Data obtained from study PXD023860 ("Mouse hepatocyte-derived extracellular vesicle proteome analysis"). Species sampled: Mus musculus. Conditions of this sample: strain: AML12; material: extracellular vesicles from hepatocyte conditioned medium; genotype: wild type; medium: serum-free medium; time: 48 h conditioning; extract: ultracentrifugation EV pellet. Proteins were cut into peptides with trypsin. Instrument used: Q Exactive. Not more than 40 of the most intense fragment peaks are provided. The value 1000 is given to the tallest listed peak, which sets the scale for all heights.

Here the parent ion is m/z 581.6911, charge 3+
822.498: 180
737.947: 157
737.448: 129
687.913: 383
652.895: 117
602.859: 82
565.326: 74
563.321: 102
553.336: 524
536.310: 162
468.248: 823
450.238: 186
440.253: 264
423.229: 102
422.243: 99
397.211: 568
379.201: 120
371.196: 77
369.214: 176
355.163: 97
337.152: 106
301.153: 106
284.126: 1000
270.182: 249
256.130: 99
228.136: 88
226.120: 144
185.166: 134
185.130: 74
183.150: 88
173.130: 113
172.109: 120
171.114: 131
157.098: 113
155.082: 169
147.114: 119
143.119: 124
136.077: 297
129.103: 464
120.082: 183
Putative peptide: VGLVAVDKGVFVLNK[Carbamidomethyl]K
Posterior probability: 0.20
Alternative assignments: VGLVAVDK[Carbamidomethyl]GVFVLNKK (prob. 0.15)
Same sequence; the site is what is uncertain.
Neutral mass: 1742.051 Da
Fragment assignments (top candidate):
Imm-F: 120.082
a2+: 129.103
y1+: 147.114
b2+: 157.098
b3+: 270.182
internal DKG: 301.153
y10++: 602.859
y12++: 687.913
y13++: 737.448
y13++ 13C: 737.947
y15++: 822.498